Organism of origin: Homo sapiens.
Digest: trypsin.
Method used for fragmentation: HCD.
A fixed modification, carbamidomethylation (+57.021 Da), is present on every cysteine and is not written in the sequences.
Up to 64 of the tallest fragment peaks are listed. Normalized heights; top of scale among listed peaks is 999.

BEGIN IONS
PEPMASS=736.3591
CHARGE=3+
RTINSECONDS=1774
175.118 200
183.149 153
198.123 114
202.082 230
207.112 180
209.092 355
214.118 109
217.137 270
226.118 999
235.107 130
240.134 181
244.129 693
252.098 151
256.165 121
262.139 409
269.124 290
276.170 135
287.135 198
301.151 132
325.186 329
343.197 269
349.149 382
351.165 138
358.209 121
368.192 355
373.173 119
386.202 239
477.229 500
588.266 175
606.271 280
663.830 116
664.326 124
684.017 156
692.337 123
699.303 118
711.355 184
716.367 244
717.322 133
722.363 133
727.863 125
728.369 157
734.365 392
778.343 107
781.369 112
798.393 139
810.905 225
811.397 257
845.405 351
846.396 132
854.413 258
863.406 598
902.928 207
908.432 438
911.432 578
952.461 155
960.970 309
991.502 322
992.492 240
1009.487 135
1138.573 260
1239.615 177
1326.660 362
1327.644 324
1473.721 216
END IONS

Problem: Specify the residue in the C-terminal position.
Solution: Lysine, i.e. K.

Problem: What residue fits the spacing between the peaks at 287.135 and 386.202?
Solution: Here the gap is 99.067, a match for valine (V) with its residue mass of 99.068.

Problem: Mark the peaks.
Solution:
- int. NS, 202.082
- int. SF-CO, 207.112
- int. VN, 214.118
- int. SF, 235.107
- y2-H2O, 244.129
- y2, 262.139
- b2-H2O, 269.124
- int. FK, 276.170
- b2, 287.135
- int. VNS, 301.151
- int. NSF, 349.149
- a3, 358.209
- b3-H2O, 368.192
- y3-NH3, 373.173
- b3, 386.202
- y4, 477.229
- y5-H2O, 588.266
- y5, 606.271
- y11++, 663.830
- y11++ M+1, 664.326
- b6-NH3, 717.322
- y6, 734.365
- y13++, 810.905
- y7-H2O, 845.405
- y14++, 854.413
- y7, 863.406
- y15-NH3++, 902.928
- y15++, 911.432
- y16-NH3++, 952.461
- y16++, 960.970
- y8, 991.502
- y9, 1138.573
- y10, 1239.615
- y11, 1326.660

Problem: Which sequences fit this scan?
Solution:
1) (carb)-DKVNSFFSTFKEKESQDK, confident

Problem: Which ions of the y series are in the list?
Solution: y2, y4, y5, y6, y7, y8, y9, y10, y11, y13, y14, y15 and y16.

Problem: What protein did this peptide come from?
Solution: Apolipoprotein A-IV (APOA4, P06727), residues 349 to 366.

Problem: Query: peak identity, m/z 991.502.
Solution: The peak at m/z 991.502 comes from y8, that is, the last 8 residues (KEKESQDK), charge 1+.

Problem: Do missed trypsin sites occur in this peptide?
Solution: 3, namely after K2, K11 and K13.